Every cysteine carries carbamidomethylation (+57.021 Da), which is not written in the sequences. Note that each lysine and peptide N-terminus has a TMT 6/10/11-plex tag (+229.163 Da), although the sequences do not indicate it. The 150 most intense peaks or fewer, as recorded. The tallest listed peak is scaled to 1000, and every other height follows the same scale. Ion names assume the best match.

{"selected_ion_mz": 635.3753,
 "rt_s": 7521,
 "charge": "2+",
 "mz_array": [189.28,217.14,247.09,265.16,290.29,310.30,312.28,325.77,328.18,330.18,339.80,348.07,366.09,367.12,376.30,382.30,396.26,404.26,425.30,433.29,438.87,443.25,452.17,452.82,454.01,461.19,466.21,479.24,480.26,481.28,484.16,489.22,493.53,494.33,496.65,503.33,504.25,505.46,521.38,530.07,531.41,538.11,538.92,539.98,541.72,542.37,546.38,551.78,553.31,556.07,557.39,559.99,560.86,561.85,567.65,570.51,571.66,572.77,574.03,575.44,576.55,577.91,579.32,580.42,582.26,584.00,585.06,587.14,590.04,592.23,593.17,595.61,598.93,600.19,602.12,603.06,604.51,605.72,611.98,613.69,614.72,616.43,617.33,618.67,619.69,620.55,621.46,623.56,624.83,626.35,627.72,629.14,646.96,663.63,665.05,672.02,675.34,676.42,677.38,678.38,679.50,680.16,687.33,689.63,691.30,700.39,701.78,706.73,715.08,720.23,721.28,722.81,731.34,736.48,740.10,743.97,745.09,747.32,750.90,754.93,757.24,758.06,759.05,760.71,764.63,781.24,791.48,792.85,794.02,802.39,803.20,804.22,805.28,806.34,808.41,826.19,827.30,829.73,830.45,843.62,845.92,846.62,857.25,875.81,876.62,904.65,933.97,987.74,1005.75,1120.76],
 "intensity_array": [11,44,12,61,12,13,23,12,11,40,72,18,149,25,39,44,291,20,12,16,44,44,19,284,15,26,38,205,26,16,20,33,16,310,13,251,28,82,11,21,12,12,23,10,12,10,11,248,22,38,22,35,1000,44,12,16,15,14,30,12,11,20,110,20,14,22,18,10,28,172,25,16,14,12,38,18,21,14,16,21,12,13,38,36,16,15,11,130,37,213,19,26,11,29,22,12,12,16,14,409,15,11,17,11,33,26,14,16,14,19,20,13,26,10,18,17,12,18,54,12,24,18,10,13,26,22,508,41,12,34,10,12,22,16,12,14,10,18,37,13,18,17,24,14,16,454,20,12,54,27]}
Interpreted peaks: 560.86 b8²⁺, 791.48 b5, 904.65 b6, 678.38 b4, 494.33 b7-H2O²⁺, 396.26 b5²⁺, 452.82 b6²⁺, 503.33 b7²⁺, 551.78 b8-H2O²⁺, 626.35 precursor-H2O²⁺, 479.24 y4, 592.23 y5, 366.09 y3, 579.32 b3, 265.16 y2, 1005.75 b7, 466.21 b2, 691.30 y6, 1120.76 b8, 480.26 y4 M+1, 461.19 y4-H2O, 593.17 y5 M+1, 580.42 b3 M+1, 679.50 b4 M+1
Assignment: HVLVILTDM [almost certain, 99%]
Mods: only the fixed ones
Elemental formula: C55[13C]4H101N12[15N]O15S
Precursor error: -0.4 ppm
Neutral mass: 1268.736 Da
Specificity: one end was not made by the enzyme
Order not fixed by the main ion series: H1-V2

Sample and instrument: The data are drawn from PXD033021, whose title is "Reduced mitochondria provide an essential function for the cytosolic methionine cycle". The biological source of the sample is Paratrimastix pyriformis. The sample: material: cells; tmt channels: differential centrifugation subcellular fractions (LOPIT). Digestion was done with trypsin. Instrument: Orbitrap Fusion (fragmentation by CID). Fragment m/z values are accurate only to about 0.5.